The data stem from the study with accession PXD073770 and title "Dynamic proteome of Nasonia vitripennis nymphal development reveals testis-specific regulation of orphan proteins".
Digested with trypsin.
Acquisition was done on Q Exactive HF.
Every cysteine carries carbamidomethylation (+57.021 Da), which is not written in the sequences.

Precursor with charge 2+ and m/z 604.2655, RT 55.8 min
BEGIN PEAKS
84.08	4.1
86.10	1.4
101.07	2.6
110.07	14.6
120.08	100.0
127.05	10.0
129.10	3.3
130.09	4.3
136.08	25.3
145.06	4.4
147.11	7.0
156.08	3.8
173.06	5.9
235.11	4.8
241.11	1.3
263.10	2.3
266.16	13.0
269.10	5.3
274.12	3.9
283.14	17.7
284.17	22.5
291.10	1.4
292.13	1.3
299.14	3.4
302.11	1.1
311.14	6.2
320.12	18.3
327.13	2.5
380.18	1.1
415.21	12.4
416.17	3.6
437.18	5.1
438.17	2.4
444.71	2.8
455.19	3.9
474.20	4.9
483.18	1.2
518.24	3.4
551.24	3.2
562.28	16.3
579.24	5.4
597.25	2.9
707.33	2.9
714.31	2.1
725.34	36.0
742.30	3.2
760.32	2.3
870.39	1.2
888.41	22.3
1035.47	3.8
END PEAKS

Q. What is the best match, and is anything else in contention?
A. GDFYYFMHK
Match probability: 99%

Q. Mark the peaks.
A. 84.08: Imm-K-NH3; 110.07: Imm-H; 120.08: Imm-F; 129.10: y1-H2O+; 130.09: y1-NH3+; 136.08: Imm-Y; 145.06: a2+; 147.11: y1+; 173.06: b2+; 235.11: internal DF-CO; 241.11: internal MH-CO; 263.10: internal DF; 266.16: y2-H2O+; 269.10: internal MH; 283.14: internal FY-CO; 284.17: y2+; 292.13: a3+; 299.14: internal YY-CO; 302.11: b3-H2O+; 311.14: internal FY; 320.12: b3+; 327.13: internal YY; 415.21: y3+; 416.17: internal FMH; 444.71: y6++; 455.19: a4+; 474.20: internal FYY; 483.18: b4+; 518.24: y7++; 562.28: y4+; 579.24: internal YFMH; 725.34: y5+; 888.41: y6+; 1035.47: y7+

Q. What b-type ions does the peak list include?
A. b2, b3 and b4.